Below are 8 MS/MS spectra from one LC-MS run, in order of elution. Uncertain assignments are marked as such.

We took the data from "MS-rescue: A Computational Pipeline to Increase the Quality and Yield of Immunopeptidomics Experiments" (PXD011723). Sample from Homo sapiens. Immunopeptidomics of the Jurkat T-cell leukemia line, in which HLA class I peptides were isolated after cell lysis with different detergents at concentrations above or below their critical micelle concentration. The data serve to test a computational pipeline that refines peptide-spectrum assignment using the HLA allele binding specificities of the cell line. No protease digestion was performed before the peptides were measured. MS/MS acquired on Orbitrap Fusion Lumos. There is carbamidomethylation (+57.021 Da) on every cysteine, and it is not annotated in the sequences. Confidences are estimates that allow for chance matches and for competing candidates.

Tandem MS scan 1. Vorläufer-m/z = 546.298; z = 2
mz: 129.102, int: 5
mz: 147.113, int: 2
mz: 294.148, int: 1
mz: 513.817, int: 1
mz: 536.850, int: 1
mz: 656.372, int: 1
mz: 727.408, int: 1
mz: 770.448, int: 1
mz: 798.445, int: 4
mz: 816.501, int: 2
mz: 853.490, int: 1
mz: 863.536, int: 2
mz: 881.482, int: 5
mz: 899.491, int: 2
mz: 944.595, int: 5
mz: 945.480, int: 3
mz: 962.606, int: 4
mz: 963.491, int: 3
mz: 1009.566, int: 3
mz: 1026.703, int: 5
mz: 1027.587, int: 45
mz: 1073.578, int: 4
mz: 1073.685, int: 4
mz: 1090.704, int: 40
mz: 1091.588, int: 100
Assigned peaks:
mz,ion
147.113,y1 +K
294.148,y2 +M[Oxidation]
656.372,b5
727.408,b6 +A
798.445,b7 +A
945.480,b8 +M[Oxidation]
129.102,y1-H2O
881.482,b8-CH4SO
770.448,a7
1091.588,precursor
Rank 1: RLKEEAAM[Oxidation]K
ID confidence: 0.90
Alternatives: none found
Modifications: oxidation on M8
Chemical formula: C45H82N14O15S
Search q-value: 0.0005
Protein match: Protein FAM162A (FAM162A, Q96A26)
Position in protein: 142-150
Neutral mass: 1090.581 Da
Stretches of unproven order: R1-E5

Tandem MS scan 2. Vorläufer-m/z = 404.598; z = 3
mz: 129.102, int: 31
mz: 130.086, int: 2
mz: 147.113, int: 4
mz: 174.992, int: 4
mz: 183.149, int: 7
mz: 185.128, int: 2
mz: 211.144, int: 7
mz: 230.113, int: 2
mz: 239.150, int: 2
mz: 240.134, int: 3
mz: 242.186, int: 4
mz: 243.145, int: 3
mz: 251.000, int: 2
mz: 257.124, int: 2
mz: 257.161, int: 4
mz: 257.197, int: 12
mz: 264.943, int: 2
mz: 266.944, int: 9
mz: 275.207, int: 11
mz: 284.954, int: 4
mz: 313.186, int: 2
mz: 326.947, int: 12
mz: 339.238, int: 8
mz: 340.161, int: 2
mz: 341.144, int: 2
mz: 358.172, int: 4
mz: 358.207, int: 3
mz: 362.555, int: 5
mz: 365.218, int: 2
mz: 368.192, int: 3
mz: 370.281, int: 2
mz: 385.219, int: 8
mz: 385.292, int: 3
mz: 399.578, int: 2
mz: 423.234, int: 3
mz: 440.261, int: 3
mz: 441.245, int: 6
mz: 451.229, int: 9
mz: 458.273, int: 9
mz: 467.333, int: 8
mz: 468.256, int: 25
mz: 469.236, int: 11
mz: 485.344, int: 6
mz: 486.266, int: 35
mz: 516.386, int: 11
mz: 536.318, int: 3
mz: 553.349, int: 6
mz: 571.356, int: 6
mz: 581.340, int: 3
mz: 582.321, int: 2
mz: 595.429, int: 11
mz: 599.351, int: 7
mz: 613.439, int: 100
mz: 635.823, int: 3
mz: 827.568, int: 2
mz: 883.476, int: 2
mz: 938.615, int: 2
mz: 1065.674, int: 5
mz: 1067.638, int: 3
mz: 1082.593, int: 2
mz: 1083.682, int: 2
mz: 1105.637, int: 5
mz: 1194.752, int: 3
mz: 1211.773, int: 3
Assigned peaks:
mz,ion
147.113,y1 +K
275.207,y2 +K
516.386,y4 +LK
613.439,y5 +P
827.568,y7 +TI
1083.682,y9 +QQ
257.161,b2 +KQ
385.219,b3 +Q
486.266,b4 +T
599.351,b5 +I
1065.674,b9
129.102,y1-H2O
130.086,y1-NH3
257.197,y2-H2O
385.292,y3-H2O
239.150,b2-H2O
240.134,b2-NH3
368.192,b3-NH3
468.256,b4-H2O
469.236,b4-NH3
581.340,b5-H2O
582.321,b5-NH3
458.273,a4
571.356,a5
183.149,int(IP-CO)
211.144,int(IP)
230.113,int(QT)
242.186,int(LK)
257.124,int(QQ)
339.238,int(PLK)
340.161,int(QQT-H2O)
358.172,int(QQT)
370.281,int(LKK)
467.333,int(PLKK)
Rank 1: KQQTIPLKKK
ID confidence: 0.99
Alternatives: none found
Modifications: none
Chemical formula: C55H102N16O14
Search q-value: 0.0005
Protein match: HAUS augmin-like complex subunit 1 (HAUS1, Q96CS2)
Position in protein: 228-237
Neutral mass: 1210.772 Da
Stretches of unproven order: L7-K8

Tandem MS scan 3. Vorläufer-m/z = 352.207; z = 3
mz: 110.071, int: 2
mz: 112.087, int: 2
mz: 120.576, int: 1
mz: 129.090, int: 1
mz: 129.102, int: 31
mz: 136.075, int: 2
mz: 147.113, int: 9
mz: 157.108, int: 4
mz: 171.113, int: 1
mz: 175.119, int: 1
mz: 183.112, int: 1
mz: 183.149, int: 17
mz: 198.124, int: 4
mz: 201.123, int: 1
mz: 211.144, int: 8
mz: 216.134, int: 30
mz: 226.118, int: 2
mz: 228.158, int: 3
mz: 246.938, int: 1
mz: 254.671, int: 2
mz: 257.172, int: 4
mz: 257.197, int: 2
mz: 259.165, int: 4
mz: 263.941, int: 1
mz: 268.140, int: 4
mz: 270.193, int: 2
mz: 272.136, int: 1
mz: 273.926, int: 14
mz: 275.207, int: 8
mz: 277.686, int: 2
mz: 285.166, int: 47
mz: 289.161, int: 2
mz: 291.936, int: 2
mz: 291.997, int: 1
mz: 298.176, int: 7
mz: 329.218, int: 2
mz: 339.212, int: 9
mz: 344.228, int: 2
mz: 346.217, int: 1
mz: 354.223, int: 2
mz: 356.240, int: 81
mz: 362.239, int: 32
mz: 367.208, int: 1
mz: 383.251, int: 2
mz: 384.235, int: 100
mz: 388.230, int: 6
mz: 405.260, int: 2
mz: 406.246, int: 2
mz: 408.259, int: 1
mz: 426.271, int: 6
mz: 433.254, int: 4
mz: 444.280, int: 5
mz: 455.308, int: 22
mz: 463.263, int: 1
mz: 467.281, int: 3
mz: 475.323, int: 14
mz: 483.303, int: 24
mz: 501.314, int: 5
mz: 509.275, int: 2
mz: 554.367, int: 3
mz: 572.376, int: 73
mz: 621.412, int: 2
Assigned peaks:
mz,ion
147.113,y1 +K
171.113,y3++ +PP
257.197,b2 +KK
129.102,b2++
344.228,b3 +S
554.367,b5 +IP
277.686,b5++
Rank 1: KKSIPCPPK
ID confidence: 0.40
Alternatives: none found
Neutral mass: 1053.599 Da
Apparently also in the isolation window: RQVVPISKK/3 at m/z 352.23, with y2 275.207, b2 285.166, y3 362.239, b3 384.235, y4 475.323, b4 483.303, y5 572.376

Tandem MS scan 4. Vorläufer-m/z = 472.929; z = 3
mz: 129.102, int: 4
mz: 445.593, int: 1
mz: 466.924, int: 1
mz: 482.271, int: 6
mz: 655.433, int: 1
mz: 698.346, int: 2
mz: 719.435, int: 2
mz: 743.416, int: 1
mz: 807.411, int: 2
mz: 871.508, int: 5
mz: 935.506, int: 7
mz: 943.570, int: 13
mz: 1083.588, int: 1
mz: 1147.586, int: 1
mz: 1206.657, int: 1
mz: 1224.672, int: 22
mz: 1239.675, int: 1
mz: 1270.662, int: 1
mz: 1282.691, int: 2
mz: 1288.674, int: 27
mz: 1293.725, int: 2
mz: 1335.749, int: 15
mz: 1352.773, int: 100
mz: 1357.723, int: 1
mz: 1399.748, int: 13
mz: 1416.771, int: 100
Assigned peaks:
mz,ion
719.435,y5
935.506,y7 +SE
1147.586,y9 +PD
482.271,b4
698.346,b6 +SE
1270.662,b10
129.102,y1-H2O
655.433,y5-CH4SO
871.508,y7-CH4SO
1083.588,y9-CH4SO
466.924,precursor-H2O+++
1416.771,precursor
Rank 1: RLPDSELM[Oxidation]RRK
ID confidence: 0.90
Alternatives: none found
Modifications: oxidation on M8
Chemical formula: C58H105N21O18S
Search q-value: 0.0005
Protein match: Protrudin (ZFYVE27, Q5T4F4)
Position in protein: 116-126
Neutral mass: 1415.765 Da
Stretches of unproven order: R1-L2, P3-D4, S5-E6, L7-R10

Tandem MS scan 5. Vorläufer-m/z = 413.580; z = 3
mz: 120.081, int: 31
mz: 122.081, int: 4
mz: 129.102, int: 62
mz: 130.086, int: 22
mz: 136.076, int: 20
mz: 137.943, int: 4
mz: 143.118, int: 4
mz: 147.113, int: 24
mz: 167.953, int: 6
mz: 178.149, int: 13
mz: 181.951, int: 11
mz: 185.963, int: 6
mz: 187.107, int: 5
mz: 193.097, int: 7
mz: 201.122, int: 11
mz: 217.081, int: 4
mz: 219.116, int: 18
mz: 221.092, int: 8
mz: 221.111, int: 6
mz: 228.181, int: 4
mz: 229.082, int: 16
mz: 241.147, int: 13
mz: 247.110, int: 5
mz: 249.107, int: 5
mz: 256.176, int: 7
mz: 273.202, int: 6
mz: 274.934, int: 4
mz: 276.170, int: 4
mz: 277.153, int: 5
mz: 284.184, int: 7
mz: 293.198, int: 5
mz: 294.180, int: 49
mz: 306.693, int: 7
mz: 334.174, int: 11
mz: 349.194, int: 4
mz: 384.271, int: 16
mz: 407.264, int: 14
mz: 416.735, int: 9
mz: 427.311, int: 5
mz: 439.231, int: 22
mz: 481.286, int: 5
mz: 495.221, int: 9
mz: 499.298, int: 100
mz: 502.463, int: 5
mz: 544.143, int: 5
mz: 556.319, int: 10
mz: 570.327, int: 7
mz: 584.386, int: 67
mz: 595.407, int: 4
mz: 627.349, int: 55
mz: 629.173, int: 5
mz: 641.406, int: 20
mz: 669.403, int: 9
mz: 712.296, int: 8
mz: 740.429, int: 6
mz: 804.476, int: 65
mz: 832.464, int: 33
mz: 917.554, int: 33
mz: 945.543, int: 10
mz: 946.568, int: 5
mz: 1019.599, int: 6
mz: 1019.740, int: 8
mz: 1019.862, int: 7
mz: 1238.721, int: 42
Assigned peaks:
mz,ion
147.113,y1 +K
294.180,y2 +F
407.264,y3 +I
570.327,y4 +Y
627.349,y5 +G
740.429,y6 +I
256.176,b2 +RV
384.271,b3 +K
499.298,b4 +D
306.693,b5++ +I
669.403,b6 +G
832.464,b7 +Y
416.735,b7++
945.543,b8 +I
129.102,y1-H2O
130.086,y1-NH3
276.170,y2-H2O
277.153,y2-NH3
120.081,b2-NH3++
481.286,b4-H2O
241.147,b4-H2O++
228.181,a2
641.406,a6
917.554,a8
1238.721,precursor
193.097,int(GY-CO)
221.092,int(GY)
334.174,int(IGY)
136.076,imm(Y)
Rank 1: RVKDIGYIFK
ID confidence: 0.99
Alternatives: none found
Modifications: none
Chemical formula: C59H95N15O14
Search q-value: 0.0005
Protein match: Retinoblastoma-associated protein (RB1, P06400)
Position in protein: 418-427
Neutral mass: 1237.718 Da
Stretches of unproven order: R1-V2

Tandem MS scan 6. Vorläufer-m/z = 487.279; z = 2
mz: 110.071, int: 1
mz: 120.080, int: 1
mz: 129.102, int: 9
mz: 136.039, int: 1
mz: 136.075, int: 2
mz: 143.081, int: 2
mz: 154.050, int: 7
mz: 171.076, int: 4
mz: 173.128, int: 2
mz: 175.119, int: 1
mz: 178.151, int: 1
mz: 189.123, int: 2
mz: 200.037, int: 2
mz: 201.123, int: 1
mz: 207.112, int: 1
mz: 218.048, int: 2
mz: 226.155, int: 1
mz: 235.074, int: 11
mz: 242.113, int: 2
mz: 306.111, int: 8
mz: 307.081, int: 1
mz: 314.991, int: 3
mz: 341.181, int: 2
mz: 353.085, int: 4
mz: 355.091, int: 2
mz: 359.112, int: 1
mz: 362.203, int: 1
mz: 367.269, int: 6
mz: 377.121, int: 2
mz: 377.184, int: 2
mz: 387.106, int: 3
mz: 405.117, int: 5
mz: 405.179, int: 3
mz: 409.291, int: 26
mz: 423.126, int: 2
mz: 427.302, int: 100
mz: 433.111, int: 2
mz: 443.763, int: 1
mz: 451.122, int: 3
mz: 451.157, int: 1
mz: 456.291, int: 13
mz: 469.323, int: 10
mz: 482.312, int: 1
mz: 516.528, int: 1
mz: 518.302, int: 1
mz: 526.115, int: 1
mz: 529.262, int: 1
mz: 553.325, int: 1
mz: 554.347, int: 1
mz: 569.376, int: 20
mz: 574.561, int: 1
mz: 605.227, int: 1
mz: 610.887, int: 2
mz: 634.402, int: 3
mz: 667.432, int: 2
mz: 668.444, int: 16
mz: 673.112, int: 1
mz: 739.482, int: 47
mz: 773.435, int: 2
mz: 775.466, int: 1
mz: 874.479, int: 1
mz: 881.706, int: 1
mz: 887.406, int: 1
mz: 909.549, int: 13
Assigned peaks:
mz,ion
175.119,y1 +R
456.291,y4 +PLA
569.376,y5 +L
668.444,y6 +V
739.482,y7 +A
443.763,y8++ +M[Oxidation]
235.074,b2 +SM[Oxidation]
306.111,b3 +A
405.179,b4 +V
171.076,b2-CH4SO
242.113,b3-CH4SO
341.181,b4-CH4SO
377.184,a4
Rank 1: SM[Oxidation]AVLPLAR
ID confidence: 0.99
Alternatives: none found
Modifications: oxidation on M2
Chemical formula: C42H76N12O12S
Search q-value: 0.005
Protein match: Unconventional myosin-VIIb (MYO7B, Q6PIF6)
Position in protein: 1628-1636
Neutral mass: 972.543 Da
Stretches of unproven order: P6-A8

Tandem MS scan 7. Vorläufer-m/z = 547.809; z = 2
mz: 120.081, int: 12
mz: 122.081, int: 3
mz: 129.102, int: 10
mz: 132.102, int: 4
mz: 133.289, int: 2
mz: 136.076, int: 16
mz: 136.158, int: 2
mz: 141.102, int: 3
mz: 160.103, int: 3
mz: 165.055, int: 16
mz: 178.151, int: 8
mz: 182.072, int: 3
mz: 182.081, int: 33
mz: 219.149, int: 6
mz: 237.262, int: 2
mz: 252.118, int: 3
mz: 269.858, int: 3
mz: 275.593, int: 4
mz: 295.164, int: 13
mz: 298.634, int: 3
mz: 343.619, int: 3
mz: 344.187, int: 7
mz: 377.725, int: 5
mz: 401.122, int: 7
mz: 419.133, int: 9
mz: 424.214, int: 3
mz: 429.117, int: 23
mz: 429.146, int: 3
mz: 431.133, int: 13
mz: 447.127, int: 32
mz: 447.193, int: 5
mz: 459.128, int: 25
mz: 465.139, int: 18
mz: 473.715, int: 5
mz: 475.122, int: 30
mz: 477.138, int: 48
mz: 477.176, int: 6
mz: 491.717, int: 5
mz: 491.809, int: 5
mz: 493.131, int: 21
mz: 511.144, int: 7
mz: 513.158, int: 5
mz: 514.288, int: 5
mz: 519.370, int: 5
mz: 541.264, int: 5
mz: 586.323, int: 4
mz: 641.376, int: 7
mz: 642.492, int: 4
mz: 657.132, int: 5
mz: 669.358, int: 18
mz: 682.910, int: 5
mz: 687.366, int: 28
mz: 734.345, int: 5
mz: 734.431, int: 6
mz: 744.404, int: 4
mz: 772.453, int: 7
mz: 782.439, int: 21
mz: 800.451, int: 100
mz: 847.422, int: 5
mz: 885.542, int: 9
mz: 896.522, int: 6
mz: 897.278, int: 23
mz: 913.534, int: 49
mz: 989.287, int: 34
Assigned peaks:
mz,ion
182.081,y1 +Y
295.164,y2 +I
586.323,b5
687.366,b6 +T
344.187,b6++
800.451,b7 +L
913.534,b8 +I
669.358,b6-H2O
782.439,b7-H2O
772.453,a7
885.542,a8
136.076,imm(Y)
Rank 1: KLTDQTLIY
ID confidence: 0.95
Alternatives: none found
Modifications: none
Chemical formula: C50H83N11O16
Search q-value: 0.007
Protein match: Lysine-specific demethylase 2A (KDM2A, Q9Y2K7)
Position in protein: 1106-1114
Neutral mass: 1093.603 Da
Stretches of unproven order: K1-Q5

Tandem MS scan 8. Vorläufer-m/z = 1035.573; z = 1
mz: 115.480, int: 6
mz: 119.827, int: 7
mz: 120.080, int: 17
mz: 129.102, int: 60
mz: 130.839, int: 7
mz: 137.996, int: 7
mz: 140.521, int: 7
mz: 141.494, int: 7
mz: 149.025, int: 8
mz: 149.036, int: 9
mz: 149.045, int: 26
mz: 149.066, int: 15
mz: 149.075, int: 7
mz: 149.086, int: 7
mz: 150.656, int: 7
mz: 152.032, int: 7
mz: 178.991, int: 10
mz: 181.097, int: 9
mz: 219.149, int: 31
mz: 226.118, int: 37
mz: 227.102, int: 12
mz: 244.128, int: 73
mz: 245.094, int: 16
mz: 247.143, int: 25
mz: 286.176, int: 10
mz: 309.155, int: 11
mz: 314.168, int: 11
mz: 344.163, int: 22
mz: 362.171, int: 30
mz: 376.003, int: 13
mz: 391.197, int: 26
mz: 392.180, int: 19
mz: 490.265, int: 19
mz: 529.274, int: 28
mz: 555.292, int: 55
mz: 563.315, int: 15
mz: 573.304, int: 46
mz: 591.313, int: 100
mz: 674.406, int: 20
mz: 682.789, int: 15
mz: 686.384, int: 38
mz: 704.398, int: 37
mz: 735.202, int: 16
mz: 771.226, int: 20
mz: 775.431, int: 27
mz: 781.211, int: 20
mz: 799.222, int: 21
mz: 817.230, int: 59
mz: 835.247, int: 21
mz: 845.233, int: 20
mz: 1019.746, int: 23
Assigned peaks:
mz,ion
674.406,y6
247.143,b2 +VF
362.171,b3 +D
490.265,b4 +K
591.313,b5 +T
704.398,b6 +L
775.431,b7 +A
314.168,y3-H2O
573.304,b5-H2O
686.384,b6-H2O
219.149,a2
563.315,a5
286.176,int(TLA)
391.197,int(FDK)
120.080,imm(F)
Rank 1: VFDKTLAEL
ID confidence: 0.99
Alternatives: none found
Modifications: none
Chemical formula: C48H78N10O15
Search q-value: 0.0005
Protein match: Activating transcription factor 7-interacting protein 1 (ATF7IP, Q6VMQ6)
Position in protein: 614-622
Neutral mass: 1034.566 Da
Stretches of unproven order: V1-F2, E8-L9